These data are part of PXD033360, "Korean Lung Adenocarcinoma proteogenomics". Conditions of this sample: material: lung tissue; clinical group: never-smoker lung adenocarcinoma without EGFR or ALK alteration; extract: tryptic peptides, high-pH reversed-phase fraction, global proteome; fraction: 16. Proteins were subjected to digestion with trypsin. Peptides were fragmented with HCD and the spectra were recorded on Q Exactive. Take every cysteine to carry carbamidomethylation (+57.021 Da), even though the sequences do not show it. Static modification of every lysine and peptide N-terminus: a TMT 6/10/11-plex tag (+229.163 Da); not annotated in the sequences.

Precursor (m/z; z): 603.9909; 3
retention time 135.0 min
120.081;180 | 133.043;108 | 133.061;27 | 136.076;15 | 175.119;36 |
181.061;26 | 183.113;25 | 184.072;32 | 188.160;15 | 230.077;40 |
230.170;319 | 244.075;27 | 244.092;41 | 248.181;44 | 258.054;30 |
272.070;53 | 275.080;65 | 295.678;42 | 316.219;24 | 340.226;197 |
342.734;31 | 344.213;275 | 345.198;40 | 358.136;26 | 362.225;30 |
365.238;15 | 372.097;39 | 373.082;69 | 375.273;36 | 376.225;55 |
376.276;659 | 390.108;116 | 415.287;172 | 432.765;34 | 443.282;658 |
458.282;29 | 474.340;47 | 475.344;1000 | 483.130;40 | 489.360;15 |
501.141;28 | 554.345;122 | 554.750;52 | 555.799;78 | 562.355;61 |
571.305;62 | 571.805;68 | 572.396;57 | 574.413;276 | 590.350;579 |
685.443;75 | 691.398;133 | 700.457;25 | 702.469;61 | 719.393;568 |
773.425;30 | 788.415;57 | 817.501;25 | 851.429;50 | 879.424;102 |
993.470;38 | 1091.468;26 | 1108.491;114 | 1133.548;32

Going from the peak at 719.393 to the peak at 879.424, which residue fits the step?
The match is cysteine (C) with carbamidomethylation: gap 160.031, residue mass 160.031.

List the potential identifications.
1) NVFECNDQVVK (near certain)

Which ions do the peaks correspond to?
120.081 imm(F) | 133.043 imm(C(cam)) | 230.077 internal ND | 230.170 intact tag | 244.092 internal DQ | 275.080 internal CN | 316.219 a1+ | 344.213 b1+ | 358.136 internal NDQ | 376.276 y1+ | 390.108 internal CND | 415.287 a2+ | 443.282 b2+ | 475.344 y2+ | 562.355 a3+ | 574.413 y3+ | 590.350 b3+ | 685.443 y4-NH3+ | 691.398 a4+ | 702.469 y4+ | 719.393 b4+ | 817.501 y5+ | 851.429 a5+ | 879.424 b5+ | 993.470 b6+ | 1091.468 b7-NH3+ | 1108.491 b7+